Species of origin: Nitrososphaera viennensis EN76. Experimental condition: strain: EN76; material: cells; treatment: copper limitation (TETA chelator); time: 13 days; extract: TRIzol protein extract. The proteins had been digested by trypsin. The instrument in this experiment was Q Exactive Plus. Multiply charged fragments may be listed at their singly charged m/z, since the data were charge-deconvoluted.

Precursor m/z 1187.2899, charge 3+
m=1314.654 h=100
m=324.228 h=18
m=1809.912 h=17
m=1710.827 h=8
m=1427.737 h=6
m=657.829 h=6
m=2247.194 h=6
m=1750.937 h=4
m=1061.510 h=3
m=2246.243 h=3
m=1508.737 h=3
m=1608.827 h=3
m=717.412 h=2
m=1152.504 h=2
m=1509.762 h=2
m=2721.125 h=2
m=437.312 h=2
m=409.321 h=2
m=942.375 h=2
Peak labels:
- y6, 717.41
- y9 +NDD, 1061.51
- y12 +PGV, 1314.65
- y12^2, 657.83
- y13 +I, 1427.74
- y16 +PIL, 1750.94
- b16, 1710.83
- b17 +V, 1809.91
- b21, 2246.24
- internal PIL, 324.23
- internal PILI, 437.31
Ranked matches: {"TTPVISTAAAFRYESDVPILIPGVNDDQTDLLK": 0.60}